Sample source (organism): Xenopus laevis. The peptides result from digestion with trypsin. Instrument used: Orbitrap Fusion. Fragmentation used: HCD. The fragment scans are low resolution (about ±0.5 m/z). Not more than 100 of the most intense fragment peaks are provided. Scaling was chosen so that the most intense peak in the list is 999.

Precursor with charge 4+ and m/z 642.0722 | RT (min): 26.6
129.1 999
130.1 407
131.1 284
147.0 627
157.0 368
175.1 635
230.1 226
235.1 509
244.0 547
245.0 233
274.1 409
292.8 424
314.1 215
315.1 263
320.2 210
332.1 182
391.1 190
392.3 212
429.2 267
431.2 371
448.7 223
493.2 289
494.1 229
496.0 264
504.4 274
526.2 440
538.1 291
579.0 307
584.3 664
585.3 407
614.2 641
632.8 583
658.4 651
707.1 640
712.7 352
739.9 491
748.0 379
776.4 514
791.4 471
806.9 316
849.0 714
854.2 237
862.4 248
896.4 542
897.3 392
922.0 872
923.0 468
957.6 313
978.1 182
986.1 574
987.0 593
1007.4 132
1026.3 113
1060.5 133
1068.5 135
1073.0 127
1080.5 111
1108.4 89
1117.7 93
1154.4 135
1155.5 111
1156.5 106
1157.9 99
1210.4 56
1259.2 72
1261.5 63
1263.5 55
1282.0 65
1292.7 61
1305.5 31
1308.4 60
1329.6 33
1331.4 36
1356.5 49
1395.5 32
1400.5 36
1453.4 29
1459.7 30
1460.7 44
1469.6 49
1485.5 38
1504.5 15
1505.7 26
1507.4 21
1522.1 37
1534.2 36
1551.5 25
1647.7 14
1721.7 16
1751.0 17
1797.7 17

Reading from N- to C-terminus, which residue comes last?
Arginine, written R.

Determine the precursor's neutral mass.
The value is 2564.260 Da, the product of (m/z − 1.00728) and 4.

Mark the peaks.
m/z 175.1: y1 +R
m/z 584.3: y5
m/z 292.8: y5^2
m/z 896.4: y8 +PSK
m/z 448.7: y8^2
m/z 1068.5: y10 +TA
m/z 1292.7: y12 +HS
m/z 748.0: y14^2 +TT
m/z 791.4: y15^2 +S
m/z 849.0: y16^2 +N
m/z 922.0: y17^2 +F
m/z 957.6: y18^2 +A
m/z 986.1: y19^2 +G
m/z 315.1: b4-H2O
m/z 1154.4: b12-H2O
m/z 147.0: a2
m/z 157.0: y1-H2O or b2-H2O
m/z 244.0: b3-H2O or y4^2
m/z 1108.4: y21-H2O^2 or y21-NH3^2
m/z 897.3: y8 iso1

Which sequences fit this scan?
* SSSADFGAFNSTTHSTAPSKPALKR | 99%

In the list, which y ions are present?
y1, y5, y8, y10, y12, y14, y15, y16, y17, y18 and y19.